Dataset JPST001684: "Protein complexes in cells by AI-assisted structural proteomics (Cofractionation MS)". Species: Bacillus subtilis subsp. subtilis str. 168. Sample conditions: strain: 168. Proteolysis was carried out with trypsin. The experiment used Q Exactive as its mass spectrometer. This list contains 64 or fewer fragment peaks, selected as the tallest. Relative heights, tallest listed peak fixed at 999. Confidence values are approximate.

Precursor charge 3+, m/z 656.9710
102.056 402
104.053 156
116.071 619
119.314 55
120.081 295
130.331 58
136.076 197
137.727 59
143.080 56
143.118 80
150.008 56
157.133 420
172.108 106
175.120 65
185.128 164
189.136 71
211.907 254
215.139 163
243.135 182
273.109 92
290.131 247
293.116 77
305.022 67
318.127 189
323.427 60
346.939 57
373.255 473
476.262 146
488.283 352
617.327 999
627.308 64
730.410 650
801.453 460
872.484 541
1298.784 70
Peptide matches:
  MWTYE(me)NEEAAIEDALR(me) (0.25)
  MWTYENE(me)EAAIEDALR(me) (0.25)
  MWTYENEE(me)AAIEDALR(me) (0.25)
Peaks accounted for for the leading candidate:
| m/z | ion |
|---|---|
| 102.056 | imm. E |
| 104.053 | imm. M |
| 136.076 | imm. Y |
| 143.080 | int. AA |
| 157.133 | int. AI-CO |
| 172.108 | y(1)-NH3 |
| 185.128 | int. AI |
| 189.136 | y(1) |
| 215.139 | int. IE-CO |
| 243.135 | int. IE |
| 290.131 | a(2) |
| 318.127 | b(2) |
| 373.255 | y(3) |
| 488.283 | y(4) |
| 617.327 | y(5) |
| 730.410 | y(6) |
| 801.453 | y(7) |
| 872.484 | y(8) |